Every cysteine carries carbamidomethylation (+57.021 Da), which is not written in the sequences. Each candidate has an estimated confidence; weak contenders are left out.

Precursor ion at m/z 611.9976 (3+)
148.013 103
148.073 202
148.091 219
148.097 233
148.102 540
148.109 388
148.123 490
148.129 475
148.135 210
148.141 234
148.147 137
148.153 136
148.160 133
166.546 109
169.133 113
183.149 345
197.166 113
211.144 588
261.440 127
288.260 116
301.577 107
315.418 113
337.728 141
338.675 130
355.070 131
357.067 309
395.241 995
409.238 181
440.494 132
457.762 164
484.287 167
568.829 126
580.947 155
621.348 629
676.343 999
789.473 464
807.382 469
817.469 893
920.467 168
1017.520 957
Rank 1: DLVRHPVPLMPEFQR - probable
Molecular formula: C83H132N24O21S | Calculated monoisotopic mass: 1832.9720 Da | Precursor mass error: -0.5 ppm | Share of listed intensity explained: 42% | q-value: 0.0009 | Precursor neutral mass: 1832.971 Da | Stretches of unproven order: D1-R4, P6-V7, P11-R15
Fragment ions:
148.013 103 ?
148.073 202 ?
148.091 219 ?
148.097 233 ?
148.102 540 ?
148.109 388 ?
148.123 490 ?
148.129 475 ?
148.135 210 ?
148.141 234 ?
148.147 137 ?
148.153 136 ?
148.160 133 ?
166.546 109 ?
169.133 113 ?
183.149 345 ?
197.166 113 ?
211.144 588 ?
261.440 127 ?
288.260 116 ?
301.577 107 ?
315.418 113 ?
337.728 141 ?
338.675 130 y5^2+
355.070 131 ?
357.067 309 ?
395.241 995 ?
409.238 181 b7^2+
440.494 132 ?
457.762 164 b8^2+
484.287 167 b4
568.829 126 ?
580.947 155 ?
621.348 629 b5
676.343 999 y5
789.473 464 a7
807.382 469 y6
817.469 893 b7
920.467 168 y7
1017.520 957 y8

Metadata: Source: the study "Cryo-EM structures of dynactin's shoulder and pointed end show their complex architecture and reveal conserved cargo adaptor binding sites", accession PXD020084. The sample was prepared from Homo sapiens. Sample conditions: run type: fraction series; material: purified dynactin complex from brain; treatment: BS3 crosslinking; dose: 1.5 mM BS3; time: 2 hours crosslinking at 4 °C; extract: strong cation exchange crosslink enrichment; fraction: SCX fractions 20-21. The peptides result from digestion with trypsin. The experiment used Orbitrap Fusion Lumos as its mass spectrometer.